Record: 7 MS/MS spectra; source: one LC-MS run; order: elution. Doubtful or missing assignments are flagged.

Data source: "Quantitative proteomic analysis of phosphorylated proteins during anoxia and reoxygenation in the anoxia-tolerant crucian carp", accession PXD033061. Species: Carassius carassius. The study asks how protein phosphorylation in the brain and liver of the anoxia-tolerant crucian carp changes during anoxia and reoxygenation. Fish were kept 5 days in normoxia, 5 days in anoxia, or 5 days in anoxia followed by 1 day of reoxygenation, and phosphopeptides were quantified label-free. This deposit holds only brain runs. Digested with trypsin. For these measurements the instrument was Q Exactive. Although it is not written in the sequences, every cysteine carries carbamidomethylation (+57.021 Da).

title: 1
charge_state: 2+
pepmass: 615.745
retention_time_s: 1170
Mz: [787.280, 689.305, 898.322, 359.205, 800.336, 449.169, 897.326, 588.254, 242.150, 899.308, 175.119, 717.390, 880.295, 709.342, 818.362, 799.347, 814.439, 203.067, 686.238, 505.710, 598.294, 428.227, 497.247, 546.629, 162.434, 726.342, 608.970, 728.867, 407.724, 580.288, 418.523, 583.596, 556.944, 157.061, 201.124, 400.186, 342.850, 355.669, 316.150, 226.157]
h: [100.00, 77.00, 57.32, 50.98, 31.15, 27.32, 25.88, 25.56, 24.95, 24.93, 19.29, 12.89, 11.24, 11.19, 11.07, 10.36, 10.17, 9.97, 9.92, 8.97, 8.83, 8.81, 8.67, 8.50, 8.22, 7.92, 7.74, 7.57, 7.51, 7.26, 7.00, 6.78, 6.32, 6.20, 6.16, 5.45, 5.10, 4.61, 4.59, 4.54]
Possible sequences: {"SDIQTCS(ph)PSR": "very strong"}
Order not shown by the fragments: S1-D2, C6-S7, P8-S9
Interpreted peaks: 787.280 [y6], 689.305 [y6-H3PO4], 898.322 [y7-NH3], 359.205 [y3], 449.169 [y7-H2O++], 897.326 [y7-H2O], 588.254 [y5-H3PO4], 242.150 [internal-IQ], 175.119 [y1], 203.067 [b2], 686.238 [y5], 505.710 [y8-H2O++], 428.227 [y4-H3PO4], 316.150 [b3]

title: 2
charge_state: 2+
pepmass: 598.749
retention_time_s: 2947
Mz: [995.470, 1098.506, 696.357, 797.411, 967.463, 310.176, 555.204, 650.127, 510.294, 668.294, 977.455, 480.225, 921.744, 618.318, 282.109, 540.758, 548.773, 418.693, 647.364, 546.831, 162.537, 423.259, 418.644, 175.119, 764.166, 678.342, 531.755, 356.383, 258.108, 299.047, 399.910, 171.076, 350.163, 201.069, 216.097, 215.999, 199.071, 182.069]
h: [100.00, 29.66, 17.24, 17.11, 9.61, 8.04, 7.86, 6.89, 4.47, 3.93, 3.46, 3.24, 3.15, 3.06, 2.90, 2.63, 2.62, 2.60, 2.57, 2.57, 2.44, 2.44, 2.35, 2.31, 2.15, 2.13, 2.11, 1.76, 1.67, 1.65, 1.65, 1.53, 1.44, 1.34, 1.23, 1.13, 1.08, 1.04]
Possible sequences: {"MS(ph)TTGESLYK": "very strong"}
Order not shown by the fragments: M1-S2, G5-E6, Y9-K10
Interpreted peaks: 696.357 [y6], 797.411 [y7], 967.463 [y9-H3PO4], 310.176 [y2], 510.294 [y4], 423.259 [y3], 678.342 [y6-H2O], 299.047 [b2], 201.069 [b2-H3PO4]

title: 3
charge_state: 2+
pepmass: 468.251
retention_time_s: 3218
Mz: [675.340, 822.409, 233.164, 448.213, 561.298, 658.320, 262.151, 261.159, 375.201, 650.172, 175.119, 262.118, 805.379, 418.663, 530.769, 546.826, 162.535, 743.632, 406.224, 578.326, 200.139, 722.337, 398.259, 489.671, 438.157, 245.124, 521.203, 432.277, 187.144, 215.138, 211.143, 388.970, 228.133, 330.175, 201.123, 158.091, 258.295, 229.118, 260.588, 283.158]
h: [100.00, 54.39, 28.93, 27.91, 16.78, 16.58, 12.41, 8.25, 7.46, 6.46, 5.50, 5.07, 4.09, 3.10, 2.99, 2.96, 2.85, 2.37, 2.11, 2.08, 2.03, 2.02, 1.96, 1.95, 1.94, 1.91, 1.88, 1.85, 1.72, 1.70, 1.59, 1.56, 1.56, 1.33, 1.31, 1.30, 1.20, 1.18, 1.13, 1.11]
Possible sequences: {"IFNLGESR": "very strong"}
Order not shown by the fragments: G5-E6
Interpreted peaks: 675.340 [y6], 822.409 [y7], 233.164 [a2], 448.213 [y4], 561.298 [y5], 658.320 [y6-NH3], 262.151 [y2], 261.159 [b2], 375.201 [b3], 175.119 [y1], 262.118 [internal-FN], 805.379 [y7-NH3], 200.139 [internal-NL-CO], 245.124 [y2-NH3], 228.133 [internal-NL], 158.091 [y1-NH3]

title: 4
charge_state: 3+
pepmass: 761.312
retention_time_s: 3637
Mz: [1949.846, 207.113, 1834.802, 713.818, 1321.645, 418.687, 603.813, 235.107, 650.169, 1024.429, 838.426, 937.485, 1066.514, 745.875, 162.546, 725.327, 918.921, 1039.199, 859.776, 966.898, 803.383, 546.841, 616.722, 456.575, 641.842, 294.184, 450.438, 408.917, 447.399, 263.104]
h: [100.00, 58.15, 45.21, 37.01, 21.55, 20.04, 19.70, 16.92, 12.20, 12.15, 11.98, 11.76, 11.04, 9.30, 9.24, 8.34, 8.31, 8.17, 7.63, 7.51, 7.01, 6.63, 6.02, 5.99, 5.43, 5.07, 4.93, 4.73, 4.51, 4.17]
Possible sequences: {"SFDDDDS(ph)VDGSRPSSAQAAFK": "strong"}
Order not shown by the fragments: S1-F2, D4-V8, G10-A19, F20-K21
Interpreted peaks: 1949.846 [y19-H3PO4], 207.113 [a2], 1834.802 [y18-H3PO4], 1321.645 [y13], 603.813 [y12++], 235.107 [b2], 966.898 [y18++], 294.184 [y2], 263.104 [internal-FD]

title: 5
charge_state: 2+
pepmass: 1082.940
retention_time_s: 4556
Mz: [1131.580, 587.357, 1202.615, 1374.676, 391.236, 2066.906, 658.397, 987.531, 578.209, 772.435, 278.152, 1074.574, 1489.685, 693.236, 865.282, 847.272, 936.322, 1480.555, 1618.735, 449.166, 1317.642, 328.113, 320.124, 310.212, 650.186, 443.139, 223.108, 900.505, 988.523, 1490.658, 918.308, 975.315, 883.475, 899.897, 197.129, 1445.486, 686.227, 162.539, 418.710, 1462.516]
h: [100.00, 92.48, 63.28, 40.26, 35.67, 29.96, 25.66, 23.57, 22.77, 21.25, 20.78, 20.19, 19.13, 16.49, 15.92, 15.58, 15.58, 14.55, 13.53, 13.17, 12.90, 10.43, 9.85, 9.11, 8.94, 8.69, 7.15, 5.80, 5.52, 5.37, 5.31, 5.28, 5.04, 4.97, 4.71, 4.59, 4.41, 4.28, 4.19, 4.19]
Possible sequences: {"SYS(ph)EEDGDAGSSQNAPVLMK": "weak", "S(ph)YSEEDGDAGSSQNAPVLMK": "weak"}
Same sequence; the site is what is uncertain.
Interpreted peaks, taking the likeliest candidate: 1131.580 [y11], 587.357 [y5], 1202.615 [y12], 1374.676 [y14], 391.236 [y3], 658.397 [y6], 987.531 [y9], 578.209 [b5-H3PO4], 772.435 [y7], 278.152 [y2], 1074.574 [y10], 1489.685 [y15], 693.236 [b6-H3PO4], 865.282 [b8-H3PO4], 936.322 [b9-H3PO4], 1480.555 [b15-H3PO4], 1618.735 [y16], 449.166 [b4-H3PO4], 1317.642 [y13], 320.124 [b3-H3PO4], 310.212 [internal-PVL], 223.108 [a2], 900.505 [y8], 883.475 [y8-NH3], 197.129 [internal-PV]

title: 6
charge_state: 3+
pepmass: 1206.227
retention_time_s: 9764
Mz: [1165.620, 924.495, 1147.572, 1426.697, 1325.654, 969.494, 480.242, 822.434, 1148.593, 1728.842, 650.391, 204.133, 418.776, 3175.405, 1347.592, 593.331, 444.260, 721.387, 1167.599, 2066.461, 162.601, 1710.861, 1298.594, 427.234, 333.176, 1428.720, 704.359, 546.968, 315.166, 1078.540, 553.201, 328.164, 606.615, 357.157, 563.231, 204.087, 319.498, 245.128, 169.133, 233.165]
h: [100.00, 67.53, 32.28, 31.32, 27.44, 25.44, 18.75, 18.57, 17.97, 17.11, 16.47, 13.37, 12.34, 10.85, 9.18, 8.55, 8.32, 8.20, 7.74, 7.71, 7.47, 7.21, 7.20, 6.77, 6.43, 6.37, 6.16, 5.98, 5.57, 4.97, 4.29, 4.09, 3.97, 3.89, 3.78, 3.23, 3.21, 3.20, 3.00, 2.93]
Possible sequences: {"KAPFPGPTGAPGS(ph)PGTTQCGPFTCPVFTQLFEGK": "moderate", "KAPFPGPTGAPGSPGTT(ph)QCGPFTCPVFTQLFEGK": "very weak"}
Same sequence; the site is what is uncertain.
Interpreted peaks, taking the likeliest candidate: 1165.620 [y10], 924.495 [b10], 1147.572 [b13-H3PO4], 1426.697 [y12], 1325.654 [y11], 969.494 [y8], 480.242 [y4], 822.434 [y7], 1148.593 [y10-NH3], 204.133 [y2], 593.331 [y5], 444.260 [b4], 721.387 [y6], 427.234 [b9++], 333.176 [y3], 704.359 [y6-NH3], 315.166 [y3-H2O], 357.157 [internal-CPV], 245.128 [internal-PF]

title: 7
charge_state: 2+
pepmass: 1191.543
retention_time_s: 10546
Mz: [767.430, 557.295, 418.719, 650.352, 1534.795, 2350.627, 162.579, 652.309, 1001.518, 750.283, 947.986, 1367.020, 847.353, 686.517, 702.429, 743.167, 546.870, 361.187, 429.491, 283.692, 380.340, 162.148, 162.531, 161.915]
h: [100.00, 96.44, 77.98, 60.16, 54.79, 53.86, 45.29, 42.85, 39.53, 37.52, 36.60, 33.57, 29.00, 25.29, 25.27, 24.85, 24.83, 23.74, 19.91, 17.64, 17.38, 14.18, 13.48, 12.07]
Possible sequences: {"(pyro)-QPT(ph)PPPS(ph)PPPELSFPLPDTPK": "strong"}
Order not shown by the fragments: Q1-S7, P8-L12, S13-F14, P15-L16, P17-K21
Interpreted peaks: 767.430 [y7], 557.295 [y5], 1534.795 [y14], 1001.518 [y9], 750.283 [b7-H3PO4], 947.986 [y18-H3PO4++], 847.353 [b8-H3PO4]